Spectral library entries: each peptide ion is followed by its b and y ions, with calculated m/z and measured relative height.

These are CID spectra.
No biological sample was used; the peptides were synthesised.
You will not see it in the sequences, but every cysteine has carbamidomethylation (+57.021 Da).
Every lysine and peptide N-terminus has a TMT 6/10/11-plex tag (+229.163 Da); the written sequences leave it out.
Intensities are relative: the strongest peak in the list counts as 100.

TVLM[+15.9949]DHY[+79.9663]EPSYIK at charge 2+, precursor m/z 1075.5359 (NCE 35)
-----
331.218  12 <b1>
376.276  50 <y1>
430.286  13 <b2>
489.360  26 <y2>
543.370  28 <b3>
593.264  1 <b7++>
604.794  2 <y7++>
652.423  19 <y3>
657.786  4 <b8++>
673.323  6 <y8++>
690.406  13 <b4>
706.312  1 <b9++>
730.837  7 <y9++>
739.455  6 <y4>
804.354  10 <y10++>
805.433  72 <b5>
831.360  6 <b11++>
836.508  88 <y5>
860.896  10 <y11++>
887.902  9 <b12++>
910.431  20 <y12++>
942.492  18 <b6>
965.551  29 <y6>
1185.521  8 <b7>
1208.580  13 <y7>
1314.564  32 <b8>
1345.639  100 <y8>
1460.666  17 <y9>
1498.649  4 <b10>
1607.701  7 <y10>
1661.712  7 <b11>
1720.786  8 <y11>
1774.796  26 <b12>
1819.854  3 <y12>
-----

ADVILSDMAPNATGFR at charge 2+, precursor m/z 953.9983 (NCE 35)
-----
301.207  7 <b1>
379.209  2 <y3>
416.234  90 <b2>
417.217  10 <y8++>
480.257  3 <y4>
515.303  53 <b3>
551.294  4 <y5>
628.387  60 <b4>
665.337  2 <y6>
741.471  44 <b5>
746.385  3 <y14++>
762.389  50 <y7>
828.503  15 <b6>
833.426  20 <y8>
943.530  49 <b7>
964.467  100 <y9>
1074.570  24 <b8>
1079.494  22 <y10>
1145.607  49 <b9>
1166.526  58 <y11>
1242.660  1 <b10>
1279.610  58 <y12>
1356.703  2 <b11>
1392.694  32 <y13>
1427.740  3 <b12>
1491.762  38 <y14>
1528.788  2 <b13>
1606.789  10 <y15>
1732.878  4 <b15>
-----

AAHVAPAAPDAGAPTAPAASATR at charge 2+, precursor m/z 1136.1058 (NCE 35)
-----
372.244  11 <b2>
434.236  2 <y4>
505.273  2 <y5>
509.303  41 <b3>
608.372  56 <b4>
629.841  1 <b12++>
665.359  1 <b13++>
673.363  13 <y7>
677.341  1 <y15++>
679.409  71 <b5>
744.400  5 <y8>
776.462  3 <b6>
796.905  2 <y18++>
799.928  3 <b16++>
832.424  2 <y19++>
847.499  14 <b7>
848.454  4 <b17++>
881.958  1 <y20++>
883.973  1 <b18++>
918.536  36 <b8>
919.492  9 <b19++>
942.500  22 <y10>
950.487  7 <y21++>
963.008  3 <b20++>
986.006  6 <y22++>
1013.537  5 <y11>
1015.589  2 <b9>
1049.050  2 <b22++>
1070.559  8 <y12>
1141.596  30 <y13>
1201.653  4 <b11>
1256.623  2 <y14>
1258.674  3 <b12>
1329.711  14 <b13>
1353.676  39 <y15>
1424.713  10 <y16>
1495.750  6 <y17>
1527.812  1 <b15>
1592.803  100 <y18>
1598.849  6 <b16>
1663.840  56 <y19>
1762.908  12 <y20>
1837.976  2 <b19>
1971.004  2 <y22>
-----

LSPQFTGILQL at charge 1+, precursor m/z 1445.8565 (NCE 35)
-----
430.286  7 <b2>
644.398  6 <y6>
655.398  15 <b4>
791.466  1 <y7>
802.466  25 <b5>
903.514  29 <b6>
960.535  49 <b7>
1016.578  24 <y9>
1073.619  100 <b8>
1103.609  11 <y10>
1186.703  85 <b9>
1314.762  94 <b10>
-----

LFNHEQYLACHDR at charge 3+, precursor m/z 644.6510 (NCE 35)
-----
290.146  4 <y2>
329.640  2 <y5++>
343.254  3 <b1>
371.216  27 <b4++>
386.182  2 <y6++>
427.205  17 <y3>
435.737  48 <b5++>
467.714  4 <y7++>
490.323  9 <b2>
499.766  100 <b6++>
531.743  6 <y8++>
581.298  86 <b7++>
587.235  46 <y4>
596.264  15 <y9++>
604.366  41 <b3>
637.840  6 <b8++>
658.273  44 <y5>
664.794  7 <y10++>
673.359  15 <b9++>
741.424  24 <b4>
753.374  5 <b10++>
771.357  36 <y6>
821.904  4 <b11++>
870.467  21 <b5>
879.417  43 <b12++>
934.420  38 <y7>
998.526  3 <b6>
1062.479  30 <y8>
1191.521  5 <y9>
1274.673  2 <b8>
1345.710  2 <b9>
-----

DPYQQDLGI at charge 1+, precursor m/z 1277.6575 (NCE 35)
-----
605.313  6 <b3>
733.372  17 <b4>
861.430  18 <b5>
933.468  24 <y8>
976.457  100 <b6>
1089.541  49 <b7>
1146.563  28 <b8>
-----

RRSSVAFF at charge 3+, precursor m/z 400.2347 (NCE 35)
-----
166.086  26 <y1>
271.690  2 <b2++>
313.155  9 <y2>
358.722  5 <b4++>
384.192  3 <y3>
386.271  6 <b1>
408.256  6 <b5++>
443.775  85 <b6++>
483.260  1 <y4>
517.309  100 <b7++>
-----

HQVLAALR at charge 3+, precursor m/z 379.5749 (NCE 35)
-----
175.119  4 <y1>
184.118  2 <b1++>
248.147  2 <b2++>
288.203  5 <y2>
297.682  100 <b3++>
354.224  36 <b4++>
359.240  21 <y3>
367.229  26 <b1>
385.748  2 <y7++>
389.742  11 <b5++>
425.261  4 <b6++>
430.277  73 <y4>
495.288  19 <b2>
543.361  78 <y5>
594.356  16 <b3>
642.430  7 <y6>
-----

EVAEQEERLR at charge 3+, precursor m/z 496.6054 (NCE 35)
-----
175.119  20 <y1>
222.656  30 <y3++>
287.177  65 <y4++>
288.203  18 <y2>
351.698  4 <y5++>
359.213  14 <b1>
415.728  100 <y6++>
444.304  5 <y3>
458.281  36 <b2>
480.249  3 <y7++>
515.767  6 <y8++>
529.318  53 <b3>
565.302  25 <y9++>
573.347  5 <y4>
600.807  40 <b8++>
657.349  44 <b9++>
658.361  94 <b4>
702.389  3 <y5>
786.419  11 <b5>
830.448  1 <y6>
915.462  27 <b6>
1044.505  9 <b7>
-----

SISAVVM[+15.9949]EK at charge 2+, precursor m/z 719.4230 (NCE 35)
-----
376.276  2 <y1>
430.286  1 <b2>
588.355  3 <b4>
687.424  100 <b5>
751.422  1 <y4>
786.492  2 <b6>
1008.560  1 <y7>
-----

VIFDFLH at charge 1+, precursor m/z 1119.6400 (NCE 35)
-----
329.239  2 <b1>
442.323  4 <b2>
589.391  5 <b3>
678.325  2 <y5>
704.418  48 <b4>
791.409  7 <y6>
851.486  51 <b5>
964.570  100 <b6>
-----

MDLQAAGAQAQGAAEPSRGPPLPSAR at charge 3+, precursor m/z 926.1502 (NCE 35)
-----
333.188  3 <y3>
361.211  6 <b1>
430.241  9 <y4>
475.780  3 <y9++>
476.238  42 <b2>
543.325  1 <y5>
589.322  11 <b3>
632.344  2 <y12++>
640.378  3 <y6>
667.862  2 <y13++>
703.381  3 <y14++>
717.380  22 <b4>
731.892  6 <y15++>
737.430  11 <y7>
788.417  21 <b5>
794.452  20 <y8>
795.921  9 <y16++>
831.440  9 <y17++>
859.455  17 <b6>
895.469  9 <y18++>
916.476  10 <b7>
950.553  2 <y9>
959.498  21 <y20++>
987.513  12 <b8>
991.999  8 <b18++>
995.017  26 <y21++>
1020.510  10 <b19++>
1030.535  35 <y22++>
1037.585  1 <y10>
1069.036  1 <b20++>
1094.565  24 <y23++>
1115.572  10 <b9>
1117.563  19 <b21++>
1134.638  7 <y11>
1151.107  100 <y24++>
1174.105  18 <b22++>
1186.609  6 <b10>
1208.620  31 <y25++>
1222.631  1 <b23++>
1266.147  6 <b24++>
1301.666  22 <b25++>
1314.667  4 <b11>
1371.689  2 <b12>
1405.755  2 <y14>
1442.726  3 <b13>
1513.763  2 <b14>
1642.806  11 <b15>
-----

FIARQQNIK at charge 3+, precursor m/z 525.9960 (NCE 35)
-----
188.642  4 <y1++>
245.184  1 <y2++>
302.205  2 <y3++>
359.234  30 <b4++>
376.276  100 <y1>
377.239  41 <b1>
423.263  10 <b5++>
430.264  6 <y5++>
487.293  23 <b6++>
489.360  46 <y2>
490.323  56 <b2>
508.314  71 <y6++>
544.314  42 <b7++>
561.360  44 <b3>
600.856  72 <b8++>
603.403  44 <y3>
717.461  8 <b4>
731.461  14 <y4>
845.519  3 <b5>
859.520  13 <y5>
973.578  1 <b6>
1015.621  1 <y6>
1087.621  2 <b7>
1200.705  3 <b8>
-----